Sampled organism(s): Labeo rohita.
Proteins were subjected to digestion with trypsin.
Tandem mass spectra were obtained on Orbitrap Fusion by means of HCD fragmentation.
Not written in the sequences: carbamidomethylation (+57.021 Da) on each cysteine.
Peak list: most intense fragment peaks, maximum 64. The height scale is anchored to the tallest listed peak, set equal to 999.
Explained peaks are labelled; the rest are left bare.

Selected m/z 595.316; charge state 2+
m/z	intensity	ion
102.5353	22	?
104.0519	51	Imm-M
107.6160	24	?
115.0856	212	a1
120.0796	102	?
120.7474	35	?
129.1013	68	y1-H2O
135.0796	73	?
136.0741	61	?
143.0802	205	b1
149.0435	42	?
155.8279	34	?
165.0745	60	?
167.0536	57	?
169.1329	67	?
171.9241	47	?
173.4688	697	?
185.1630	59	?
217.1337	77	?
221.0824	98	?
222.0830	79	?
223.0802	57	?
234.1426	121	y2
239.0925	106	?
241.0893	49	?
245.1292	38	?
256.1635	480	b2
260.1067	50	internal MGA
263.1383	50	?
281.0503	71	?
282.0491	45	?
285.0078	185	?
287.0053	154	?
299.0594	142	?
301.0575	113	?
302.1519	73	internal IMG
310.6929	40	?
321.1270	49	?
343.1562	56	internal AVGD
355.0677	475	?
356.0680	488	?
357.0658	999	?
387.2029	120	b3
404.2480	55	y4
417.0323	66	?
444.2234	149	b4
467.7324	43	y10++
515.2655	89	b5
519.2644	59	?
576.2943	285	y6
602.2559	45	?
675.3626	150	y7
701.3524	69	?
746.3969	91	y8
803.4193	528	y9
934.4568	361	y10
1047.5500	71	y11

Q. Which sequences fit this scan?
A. [Carbamyl]-VIMGAVGDAVSK 85%

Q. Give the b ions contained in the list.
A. b1, b2, b3, b4 and b5.

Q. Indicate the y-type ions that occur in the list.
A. y2, y4, y6, y7, y8, y9, y10 and y11.

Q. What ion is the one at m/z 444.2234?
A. m/z 444.2234 is labelled b4, which refers to the first 4 residues (VIMG), charge 1+.

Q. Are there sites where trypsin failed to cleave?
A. No, none.